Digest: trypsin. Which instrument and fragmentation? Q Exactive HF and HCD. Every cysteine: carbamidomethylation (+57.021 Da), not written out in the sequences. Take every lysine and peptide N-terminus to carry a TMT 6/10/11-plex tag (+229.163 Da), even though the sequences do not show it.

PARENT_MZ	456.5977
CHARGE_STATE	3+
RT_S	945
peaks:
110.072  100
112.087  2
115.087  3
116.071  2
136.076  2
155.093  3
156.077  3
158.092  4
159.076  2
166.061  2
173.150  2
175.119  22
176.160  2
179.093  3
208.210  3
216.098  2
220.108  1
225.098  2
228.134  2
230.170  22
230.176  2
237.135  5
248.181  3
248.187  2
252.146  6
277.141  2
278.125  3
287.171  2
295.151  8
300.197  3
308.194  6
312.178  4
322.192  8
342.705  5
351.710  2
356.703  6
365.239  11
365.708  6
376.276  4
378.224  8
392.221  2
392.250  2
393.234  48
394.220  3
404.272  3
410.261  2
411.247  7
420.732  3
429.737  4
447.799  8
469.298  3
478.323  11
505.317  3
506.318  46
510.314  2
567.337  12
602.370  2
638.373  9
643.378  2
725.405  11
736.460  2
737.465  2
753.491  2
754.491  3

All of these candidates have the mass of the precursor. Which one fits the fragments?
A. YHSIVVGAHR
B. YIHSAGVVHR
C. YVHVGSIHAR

Chosen: B (YIHSAGVVHR). b and y ions matched: 5 for A, 13 for B and 2 for C.

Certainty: 99%
Ions assigned: 110.072: imm. H, 112.087: imm. R-NH3, 136.076: imm. Y, 158.092: y1-NH3, 159.076: internal-SA, 175.119: y1, 216.098: internal-SAG, 225.098: internal-HS, 228.134: internal-AGV, 230.170: cleaved tag, 237.135: internal-VH, 295.151: y2-NH3, 312.178: y2, 322.192: b3²⁺, 356.703: b4-H2O²⁺, 365.239: a1, 365.708: b4²⁺, 392.221: b5-H2O²⁺, 393.234: b1, 394.220: y3-NH3, 411.247: y3, 420.732: b6-H2O²⁺, 429.737: b6²⁺, 478.323: a2, 506.318: b2, 510.314: y4, 567.337: y5, 638.373: y6, 643.378: b3, 725.405: y7